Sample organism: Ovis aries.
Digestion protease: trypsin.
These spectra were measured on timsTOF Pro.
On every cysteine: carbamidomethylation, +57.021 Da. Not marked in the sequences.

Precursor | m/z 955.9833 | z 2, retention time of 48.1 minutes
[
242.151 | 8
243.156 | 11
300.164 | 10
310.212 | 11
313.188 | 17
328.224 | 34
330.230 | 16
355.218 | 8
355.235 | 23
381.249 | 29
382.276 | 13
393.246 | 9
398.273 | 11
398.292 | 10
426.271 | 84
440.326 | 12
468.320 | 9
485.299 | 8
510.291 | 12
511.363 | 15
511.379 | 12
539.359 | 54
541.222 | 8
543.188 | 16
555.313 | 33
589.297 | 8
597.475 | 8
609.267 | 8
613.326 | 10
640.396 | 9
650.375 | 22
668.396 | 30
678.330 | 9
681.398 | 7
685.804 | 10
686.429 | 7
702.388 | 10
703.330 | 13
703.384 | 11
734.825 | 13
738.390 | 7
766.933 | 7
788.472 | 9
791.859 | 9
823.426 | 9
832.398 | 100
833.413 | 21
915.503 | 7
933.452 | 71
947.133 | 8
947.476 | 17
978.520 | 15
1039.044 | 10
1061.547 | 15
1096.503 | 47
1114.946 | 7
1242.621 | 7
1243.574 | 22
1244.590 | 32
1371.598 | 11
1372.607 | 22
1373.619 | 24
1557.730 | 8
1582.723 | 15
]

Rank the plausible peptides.
#1 AGLLALEFYTPEASSWR	0.99

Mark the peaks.
b3 242.151; b4 355.235; a5 398.273; b5 426.271; a6 511.363; b6 539.359; b7-H2O 650.375; b7 668.396; y7 832.398; y8 933.452; p-NH3++ 947.476; b9 978.520; b10-H2O 1061.547; y9 1096.503; y10 1243.574; y11 1372.607; y11 M+1 1373.619

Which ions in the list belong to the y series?
y7, y8, y9, y10 and y11.

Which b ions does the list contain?
b3, b4, b5, b6, b7 and b9.

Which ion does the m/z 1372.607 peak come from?
mz=1372.607; ion=y11; description=the last 11 residues (EFYTPEASSWR), charge 1+

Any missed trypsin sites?
No site was missed.